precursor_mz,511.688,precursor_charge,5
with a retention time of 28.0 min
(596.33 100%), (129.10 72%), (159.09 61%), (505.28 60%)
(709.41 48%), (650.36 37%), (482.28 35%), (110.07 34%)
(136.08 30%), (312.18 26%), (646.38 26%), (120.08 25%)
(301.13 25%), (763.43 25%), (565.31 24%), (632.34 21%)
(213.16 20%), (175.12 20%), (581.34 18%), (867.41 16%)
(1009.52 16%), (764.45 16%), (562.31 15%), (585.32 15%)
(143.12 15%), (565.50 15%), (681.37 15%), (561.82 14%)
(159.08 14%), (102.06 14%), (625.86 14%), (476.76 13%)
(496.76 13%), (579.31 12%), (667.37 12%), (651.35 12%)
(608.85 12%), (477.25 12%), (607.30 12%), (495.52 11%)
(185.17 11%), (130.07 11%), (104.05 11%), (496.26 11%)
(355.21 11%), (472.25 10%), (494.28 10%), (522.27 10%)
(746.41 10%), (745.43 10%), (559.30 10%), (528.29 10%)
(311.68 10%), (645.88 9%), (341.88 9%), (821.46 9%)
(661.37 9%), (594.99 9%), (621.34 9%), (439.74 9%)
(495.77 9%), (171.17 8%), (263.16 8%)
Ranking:
  TGYKTVLVEKNQALGGWLNGLHR: high, 99%
Mods: none; Molecular formula: C115H184N34O32; Bond coverage: 13 of 22; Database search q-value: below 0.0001; Source protein: CoB--CoM heterodisulfide reductase 1 iron-sulfur subunit A (DEACI_0457, A0A8S0W1S7)
Fragment matches:
102.06  imm(E)
110.07  imm(H)
136.08  imm(Y)
159.08  b2+
159.09  imm(W)
175.12  y1+
185.17  internal VL-CO
213.16  internal VL
301.13  internal GGW
312.18  y2+
355.21  y6++
439.74  y7-NH3++
476.76  y8++
482.28  y4+
496.76  y9-NH3++
505.28  y9++
561.82  y10++
562.31  y10++ isotope
579.31  y5-NH3+
596.33  y5+
608.85  b11-NH3++
632.34  b6-H2O+
650.36  b6+
661.37  y12++
681.37  b12++
709.41  y6+
745.43  b7-H2O+
746.41  b7-NH3+
763.43  b7+
764.45  b14-H2O++
821.46  b16-H2O++
1009.52  y9+

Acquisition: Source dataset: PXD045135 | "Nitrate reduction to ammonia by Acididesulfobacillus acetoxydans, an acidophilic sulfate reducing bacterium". Sample species: Acididesulfobacillus acetoxydans. Conditions of this sample: strain: DSM 29876; material: cells; medium: anoxic basal medium with glycerol and yeast extract; time: mid-exponential phase; treatment: sulfate as electron acceptor (20 mM sulfate). enzyme=trypsin. Instrument = Orbitrap Exploris 480; fragmentation = HCD.